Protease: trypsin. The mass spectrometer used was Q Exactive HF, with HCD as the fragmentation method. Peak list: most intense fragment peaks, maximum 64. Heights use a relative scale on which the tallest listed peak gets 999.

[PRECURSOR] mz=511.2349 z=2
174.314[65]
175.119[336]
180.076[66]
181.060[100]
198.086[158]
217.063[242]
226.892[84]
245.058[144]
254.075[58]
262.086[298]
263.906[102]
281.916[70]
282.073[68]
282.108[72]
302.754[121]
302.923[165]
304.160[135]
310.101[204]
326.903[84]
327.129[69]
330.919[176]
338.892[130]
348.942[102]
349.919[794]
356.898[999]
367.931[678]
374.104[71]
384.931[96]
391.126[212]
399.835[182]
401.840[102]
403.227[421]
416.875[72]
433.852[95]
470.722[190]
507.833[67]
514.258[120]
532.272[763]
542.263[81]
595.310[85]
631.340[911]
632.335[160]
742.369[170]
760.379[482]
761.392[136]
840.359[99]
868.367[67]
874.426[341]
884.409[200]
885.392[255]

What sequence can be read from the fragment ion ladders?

A neutral mass of 1020.455 Da follows from the precursor at m/z 511.2349 with charge 2+.

With water plus a proton (19.018) as the starting point, the y ladder from the C-terminus reads:
y1 175.119: +156.101 = R
y2 304.160: +129.041 = E
y3 403.227: +99.067 = V
y4 532.272: +129.045 = E
y5 631.340: +99.068 = V
y6 760.379: +129.039 = E
y7 874.426: +114.047 = N
Going from the last y ion to the whole peptide (MH+): 147.04 = M(+15.99)

b series, N-terminal end first, starting from the mass of a proton (1.007):
b2 262.086: +261.079 = a gap (could be M(+15.99) + N, in either order)
b3 391.126: +129.040 = E

Assigned peptide M(ox)NEVEVER, theoretical mass 1020.455 Da.

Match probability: 0.99
Identified fragments: 175.12: y1 | 198.09: b2-CH4SO | 245.06: b2-NH3 | 262.09: b2 | 304.16: y2 | 327.13: b3-CH4SO | 374.10: b3-NH3 | 391.13: b3 | 403.23: y3 | 514.26: y4-H2O | 532.27: y4 | 631.34: y5 | 742.37: y6-H2O | 760.38: y6 | 874.43: y7